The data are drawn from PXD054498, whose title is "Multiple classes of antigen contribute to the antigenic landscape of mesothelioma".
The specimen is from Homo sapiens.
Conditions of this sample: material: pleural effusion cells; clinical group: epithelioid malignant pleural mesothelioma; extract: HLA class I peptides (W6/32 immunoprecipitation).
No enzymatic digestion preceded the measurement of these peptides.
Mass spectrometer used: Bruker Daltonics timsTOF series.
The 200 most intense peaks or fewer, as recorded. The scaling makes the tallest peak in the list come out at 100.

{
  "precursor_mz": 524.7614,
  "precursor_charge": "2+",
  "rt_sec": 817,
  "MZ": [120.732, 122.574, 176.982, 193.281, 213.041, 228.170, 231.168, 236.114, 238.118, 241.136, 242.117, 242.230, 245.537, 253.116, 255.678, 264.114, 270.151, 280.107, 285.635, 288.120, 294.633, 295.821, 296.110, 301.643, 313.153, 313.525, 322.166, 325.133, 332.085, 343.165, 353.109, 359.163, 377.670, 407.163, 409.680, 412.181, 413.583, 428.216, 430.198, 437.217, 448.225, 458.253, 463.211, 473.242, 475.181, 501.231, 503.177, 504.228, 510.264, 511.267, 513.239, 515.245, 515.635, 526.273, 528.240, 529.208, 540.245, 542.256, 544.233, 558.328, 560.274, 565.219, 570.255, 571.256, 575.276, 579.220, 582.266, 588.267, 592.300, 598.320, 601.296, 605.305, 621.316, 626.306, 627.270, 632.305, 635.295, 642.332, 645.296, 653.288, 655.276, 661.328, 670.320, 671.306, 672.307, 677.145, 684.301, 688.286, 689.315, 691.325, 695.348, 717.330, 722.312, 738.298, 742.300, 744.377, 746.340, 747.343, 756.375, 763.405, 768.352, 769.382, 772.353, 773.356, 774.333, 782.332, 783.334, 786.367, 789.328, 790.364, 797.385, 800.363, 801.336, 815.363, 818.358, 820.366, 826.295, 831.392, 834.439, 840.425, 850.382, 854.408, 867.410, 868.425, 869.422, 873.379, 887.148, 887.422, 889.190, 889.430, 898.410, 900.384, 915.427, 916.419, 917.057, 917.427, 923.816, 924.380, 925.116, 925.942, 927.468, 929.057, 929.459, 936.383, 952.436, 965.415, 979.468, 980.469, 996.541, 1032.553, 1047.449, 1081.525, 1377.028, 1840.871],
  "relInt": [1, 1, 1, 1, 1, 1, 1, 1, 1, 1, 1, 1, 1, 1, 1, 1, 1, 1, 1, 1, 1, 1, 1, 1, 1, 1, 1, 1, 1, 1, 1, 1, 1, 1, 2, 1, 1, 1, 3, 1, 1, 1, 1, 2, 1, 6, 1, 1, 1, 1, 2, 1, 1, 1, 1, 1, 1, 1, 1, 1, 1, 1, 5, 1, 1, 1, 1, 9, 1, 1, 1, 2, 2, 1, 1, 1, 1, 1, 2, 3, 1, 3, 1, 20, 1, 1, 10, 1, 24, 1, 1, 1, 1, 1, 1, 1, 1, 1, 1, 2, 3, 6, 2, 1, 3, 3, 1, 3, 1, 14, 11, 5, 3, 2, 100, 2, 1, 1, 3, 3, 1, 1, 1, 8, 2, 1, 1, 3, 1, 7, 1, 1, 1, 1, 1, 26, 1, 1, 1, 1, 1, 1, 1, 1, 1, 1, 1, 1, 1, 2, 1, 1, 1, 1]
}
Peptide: REGSASTEVL, 0.99
Molecular formula: C42H73N13O18; Monoisotopic mass: 1047.5197 Da; Cleavages seen: 7 of 9; Taxon: Homo sapiens; Measured neutral mass: 1047.508 Da
Peak annotations:
231.168	y2
242.117	b5-H2O^2
285.635	b6-H2O^2
294.633	b6^2
343.165	b3
409.680	b8^2
412.181	b4-H2O
430.198	b4
473.242	a5
501.231	b5
560.274	a6
570.255	b6-H2O
571.256	b6-H2O 13C
588.267	b6
661.328	a7
671.306	b7-H2O
672.307	b7-H2O 13C
689.315	b7
790.364	a8
800.363	b8-H2O
801.336	b8-NH3
818.358	b8
889.430	a9
900.384	b9-NH3
917.427	b9